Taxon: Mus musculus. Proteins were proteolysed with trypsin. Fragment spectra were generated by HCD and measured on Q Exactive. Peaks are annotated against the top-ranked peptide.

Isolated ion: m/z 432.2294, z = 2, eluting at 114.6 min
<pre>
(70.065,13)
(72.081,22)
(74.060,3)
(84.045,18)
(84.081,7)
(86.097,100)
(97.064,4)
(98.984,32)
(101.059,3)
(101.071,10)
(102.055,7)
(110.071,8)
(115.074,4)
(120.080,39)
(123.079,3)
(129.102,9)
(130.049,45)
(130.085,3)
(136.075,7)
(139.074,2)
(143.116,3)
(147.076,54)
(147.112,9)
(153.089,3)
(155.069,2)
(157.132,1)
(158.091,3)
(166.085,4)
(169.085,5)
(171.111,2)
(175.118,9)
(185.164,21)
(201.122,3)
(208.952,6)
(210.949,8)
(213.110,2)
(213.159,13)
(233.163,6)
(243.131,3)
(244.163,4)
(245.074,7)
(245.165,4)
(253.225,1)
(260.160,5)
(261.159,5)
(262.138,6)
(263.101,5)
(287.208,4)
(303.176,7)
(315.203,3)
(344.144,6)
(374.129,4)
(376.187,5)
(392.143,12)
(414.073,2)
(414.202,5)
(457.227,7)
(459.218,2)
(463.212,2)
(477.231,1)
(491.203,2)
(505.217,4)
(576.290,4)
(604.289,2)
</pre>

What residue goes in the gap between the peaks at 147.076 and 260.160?
The interval measures 113.084 and matches leucine or isoleucine (L/I), residue mass 113.084.

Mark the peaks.
147.076 y1 +Q; 260.160 y2 +L; 213.159 b2 +LV; 457.227 b4 +ED; 604.289 b5 +F; 130.049 y1-NH3; 243.131 y2-NH3; 185.164 a2; 233.163 internal FL-CO; 245.074 internal ED; 261.159 internal FL; 263.101 internal DF; 344.144 internal VED; 376.187 internal DFL; 392.143 internal EDF; 72.081 V immonium; 84.045 E-H2O immonium; 86.097 L/I immonium; 101.071 Q immonium; 102.055 E immonium; 120.080 F immonium

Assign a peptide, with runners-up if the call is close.
LVEDFLQ, fairly high, 85%